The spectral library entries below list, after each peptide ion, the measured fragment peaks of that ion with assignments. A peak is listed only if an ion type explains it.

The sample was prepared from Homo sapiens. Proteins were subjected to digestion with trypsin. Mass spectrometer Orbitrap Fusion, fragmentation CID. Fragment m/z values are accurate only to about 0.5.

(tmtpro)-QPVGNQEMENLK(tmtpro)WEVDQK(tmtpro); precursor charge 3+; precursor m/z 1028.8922
(433.27; 28.6) "b1"
(451.20; 14.9) "y1"
(562.38; 24.8) "y2-NH3"
(579.45; 27.7) "y2"
(629.49; 11.7) "b3"
(694.52; 15.4) "y3"
(793.52; 19.4) "y4"
(884.81; 25.5) "y9^2 or y17^3"
(922.55; 15.0) "y5"
(989.15; 28.3) "b12^2"
(1014.93; 12.5) "y11^2"
(1082.02; 18.6) "b13^2"
(1108.61; 23.0) "y6"
(1146.79; 33.5) "b14^2"
(1196.20; 23.9) "b15^2"
(1228.90; 22.8) "y15^2"
(1253.87; 100.0) "b16^2"
(1317.55; 35.4) "b17^2 or b9"
(1326.68; 59.0) "y17^2"
Confidence: 0.99

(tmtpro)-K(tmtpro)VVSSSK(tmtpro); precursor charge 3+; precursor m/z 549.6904
(369.33; 100.0) "b1^2"
(418.92; 62.1) "b2^2"
(451.21; 49.4) "y1"
(455.73; 65.9) "y6^2"
(468.43; 81.1) "b3^2"
(511.97; 32.2) "b4^2"
(538.46; 43.4) "y2"
(543.90; 77.5) "prec-H2O^3"
(709.50; 61.4) "a1"
(712.40; 46.0) "y4"
(737.56; 44.7) "b1"
(811.40; 30.3) "y5"
Confidence: 0.99

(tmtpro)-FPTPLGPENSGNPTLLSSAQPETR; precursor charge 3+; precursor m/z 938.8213
(452.32; 32.8) "b1"
(502.28; 100.0) "y4"
(503.20; 20.8) "y4 13C"
(630.40; 22.3) "y5"
(650.42; 56.9) "b3 or y12^2"
(701.36; 18.3) "y6"
(788.38; 17.6) "y7"
(860.48; 39.9) "b5"
(875.43; 42.1) "y8"
(876.36; 18.9) "y8 13C"
(904.93; 42.9) "b15-H2O^2"
(917.50; 22.9) "b6"
(970.79; 57.5) "b16^2"
(988.58; 32.5) "y9"
(989.60; 16.8) "y9 13C"
(1005.27; 15.1) "b17-H2O^2"
(1014.22; 28.5) "b17^2"
(1084.32; 50.8) "b19-H2O^2"
(1148.35; 18.4) "b20-H2O^2"
(1157.31; 47.2) "b20^2"
(1515.82; 29.4) "b12"
(1516.79; 19.1) "b12 13C"
Confidence: 0.99